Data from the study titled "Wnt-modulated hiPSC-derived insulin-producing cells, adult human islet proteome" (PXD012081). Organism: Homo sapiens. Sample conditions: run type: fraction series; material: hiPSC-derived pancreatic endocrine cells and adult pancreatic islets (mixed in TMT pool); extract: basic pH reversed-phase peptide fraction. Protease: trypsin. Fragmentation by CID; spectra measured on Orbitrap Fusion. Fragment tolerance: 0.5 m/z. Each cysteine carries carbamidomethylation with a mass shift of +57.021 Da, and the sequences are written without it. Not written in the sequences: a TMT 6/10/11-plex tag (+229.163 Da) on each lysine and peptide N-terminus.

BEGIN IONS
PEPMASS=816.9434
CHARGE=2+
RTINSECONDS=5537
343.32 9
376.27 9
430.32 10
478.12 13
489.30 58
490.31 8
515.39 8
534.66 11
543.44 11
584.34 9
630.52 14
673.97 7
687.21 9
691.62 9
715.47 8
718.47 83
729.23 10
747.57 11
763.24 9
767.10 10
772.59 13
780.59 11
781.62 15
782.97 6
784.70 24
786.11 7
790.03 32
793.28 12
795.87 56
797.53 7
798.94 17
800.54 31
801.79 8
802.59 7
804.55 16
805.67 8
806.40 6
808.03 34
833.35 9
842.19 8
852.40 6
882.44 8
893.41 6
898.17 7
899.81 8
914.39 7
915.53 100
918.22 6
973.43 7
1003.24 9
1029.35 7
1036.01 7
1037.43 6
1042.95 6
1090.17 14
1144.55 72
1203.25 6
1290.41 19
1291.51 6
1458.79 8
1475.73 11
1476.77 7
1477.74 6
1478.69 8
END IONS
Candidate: LSLSGLDGGDSINR
Est. probability: 0.99
Alternatives: none in contention
Calculated mass: 1631.8682 Da | Mass error: +2.5 ppm | Taxon: Homo sapiens | Order not fixed by the main ion series: G8-D10, S11-N13
Peak labels:
343.32  b1+
430.32  b2+
489.30  y4+
490.31  y4+ isotope
515.39  a3+
543.44  b3+
630.52  b4+
687.21  b5+
718.47  y7+
772.59  a6+
800.54  b6+
808.03  parent-H2O++
833.35  y8+
915.53  b7+
1144.55  b10+
1290.41  y13+
1291.51  y13+ isotope
1458.79  b13+